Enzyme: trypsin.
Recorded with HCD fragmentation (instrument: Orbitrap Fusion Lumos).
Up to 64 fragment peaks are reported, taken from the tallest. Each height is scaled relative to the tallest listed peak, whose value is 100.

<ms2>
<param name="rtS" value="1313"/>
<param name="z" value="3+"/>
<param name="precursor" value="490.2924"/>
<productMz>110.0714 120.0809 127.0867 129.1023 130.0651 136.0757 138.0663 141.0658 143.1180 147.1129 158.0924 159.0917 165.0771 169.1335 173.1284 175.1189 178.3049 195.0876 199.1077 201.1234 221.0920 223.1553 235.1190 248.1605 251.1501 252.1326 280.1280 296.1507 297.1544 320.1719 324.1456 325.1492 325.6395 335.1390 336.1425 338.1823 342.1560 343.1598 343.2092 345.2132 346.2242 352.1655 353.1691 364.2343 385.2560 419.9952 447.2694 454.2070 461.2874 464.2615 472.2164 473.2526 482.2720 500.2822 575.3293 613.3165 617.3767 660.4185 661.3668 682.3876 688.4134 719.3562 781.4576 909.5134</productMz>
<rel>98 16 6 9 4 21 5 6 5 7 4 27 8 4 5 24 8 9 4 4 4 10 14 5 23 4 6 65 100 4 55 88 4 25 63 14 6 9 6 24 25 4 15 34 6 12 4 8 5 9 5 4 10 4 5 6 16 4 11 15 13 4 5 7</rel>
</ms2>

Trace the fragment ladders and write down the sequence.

The precursor is at m/z 490.2924, its charge is 3+, and its neutral mass is 1467.855 Da.

Reading from the C-terminal end, the y series starts at water plus a proton (19.018):
y1 147.1129: +128.0951 = K
y2 248.1605: +101.0476 = T
y3 345.2132: +97.0527 = P
y4 482.2720: +137.0588 = H
y6 682.3876: +200.1156 = a gap that could be L/I + S, or T + V
y7 781.4576: +99.0700 = V
y? 909.5134: +128.0558 = a gap that could be Q, or A + G
Gap from the last y ion to MH+: 559.35 = a gap that this step does not resolve

b ladder, read from the N-terminal end, beginning with a proton (1.007):
b2 251.1501: +250.1428 = a gap that could be H + L/I
b3 364.2343: +113.0842 = L/I
b4 461.2874: +97.0531 = P
b? 617.3767: +156.0893 = a gap that could be R, or G + V
b? 688.4134: +71.0367 = A

The complement of y 909.5134 lies 99.07 from b 461.2874: V
The complement of y 909.5134 lies 57.02 from b 617.3767: G

From these steps alone: <gap 250.1428>LPVGAV<gap 200.1156>HPTK. Read L as L or I.

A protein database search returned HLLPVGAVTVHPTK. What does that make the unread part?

250.1428: HL, 250.143 by calculation
200.1156: TV, 200.116 by calculation
Total: 1467.856 Da calculated, 1467.855 Da from the precursor.

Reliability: very high, 99%
Interpreted peaks: 110.07 is imm. H, 129.10 is y1-H2O, 147.11 is y1, 223.16 is a2, 248.16 is y2, 251.15 is b2, 320.17 is internal TVH-H2O, 338.18 is internal TVH, 345.21 is y3, 346.22 is b3-H2O, 364.23 is b3, 461.29 is b4, 464.26 is y4-H2O, 482.27 is y4, 617.38 is b6, 660.42 is a7, 682.39 is y6, 688.41 is b7, 781.46 is y7, 909.51 is y9